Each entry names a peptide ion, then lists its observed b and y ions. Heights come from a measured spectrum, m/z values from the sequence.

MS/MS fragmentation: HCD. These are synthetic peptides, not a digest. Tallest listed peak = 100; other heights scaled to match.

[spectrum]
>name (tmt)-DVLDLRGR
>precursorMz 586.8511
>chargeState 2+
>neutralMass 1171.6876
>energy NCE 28
175.119(12) "y1"
232.140(11) "y2"
251.166(3) "y4^2"
345.197(19) "b1"
388.242(2) "y3"
414.756(15) "y7^2"
444.266(15) "b2"
471.285(6) "b6^2"
499.795(11) "b7^2"
501.326(37) "y4"
616.353(3) "y5"
672.377(100) "b4"
729.437(3) "y6"
785.461(6) "b5"
828.505(10) "y7"
941.562(3) "b6"

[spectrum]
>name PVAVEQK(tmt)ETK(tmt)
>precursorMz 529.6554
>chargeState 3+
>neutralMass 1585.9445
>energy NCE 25
197.128(19) "b2"
268.166(16) "b3"
367.234(8) "b4"
376.276(12) "y1"
477.323(6) "y2"
482.316(12) "y4^2"
491.300(12) "b7^2"
496.277(4) "b5"
546.345(18) "y5^2"
555.821(4) "b8^2"
606.366(10) "y3"
610.866(44) "y6^2"
624.335(2) "b6"
660.400(29) "y7^2"
695.919(100) "y8^2"
745.453(15) "y9^2"

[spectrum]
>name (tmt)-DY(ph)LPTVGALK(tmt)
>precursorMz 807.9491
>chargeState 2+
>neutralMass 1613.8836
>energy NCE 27
345.197(29) "b1"
376.276(100) "y1"
489.360(42) "y2"
560.397(13) "y3"
588.227(28) "b2"
617.418(67) "y4"
701.311(88) "b3"
716.487(21) "y5"
798.364(4) "b4"
817.534(4) "y6"
899.411(7) "b5"
914.587(70) "y7"
998.480(18) "b6"
1027.671(9) "y8"
1055.501(5) "b7"
1126.538(11) "b8"
1239.622(14) "b9"
1270.701(6) "y9"

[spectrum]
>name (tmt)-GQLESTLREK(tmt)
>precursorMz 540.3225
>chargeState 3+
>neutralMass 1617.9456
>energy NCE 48
253.163(12) "y2^2"
287.192(33) "b1"
331.213(2) "y3^2"
376.276(43) "y1"
387.755(5) "y4^2"
415.250(100) "b2"
438.279(2) "y5^2"
481.795(10) "y6^2"
505.318(34) "y2"
528.334(40) "b3"
557.825(2) "b8^2"
602.859(2) "y8^2"
622.346(2) "b9^2"
657.377(29) "b4"
661.419(1) "y3"
744.409(13) "b5"
845.457(7) "b6"
958.541(3) "b7"
962.583(2) "y6"
1091.626(2) "y7"
1204.710(1) "y8"

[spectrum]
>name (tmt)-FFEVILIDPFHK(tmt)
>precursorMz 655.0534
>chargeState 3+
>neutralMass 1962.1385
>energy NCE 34
257.171(51) "y2^2"
330.705(13) "y3^2"
376.276(41) "y1"
377.239(4) "b1"
379.232(100) "y4^2"
436.745(21) "y5^2"
493.287(7) "y6^2"
513.335(42) "y2"
524.307(4) "b2"
549.829(5) "y7^2"
606.371(2) "y8^2"
653.350(20) "b3"
655.905(23) "y9^2"
660.403(13) "y3"
752.418(42) "b4"
757.456(48) "y4"
794.442(2) "b11^2"
865.502(41) "b5"
872.483(18) "y5"
978.586(23) "b6"
985.567(5) "y6"
1091.670(4) "b7"
1098.651(2) "y7"
1206.697(13) "b8"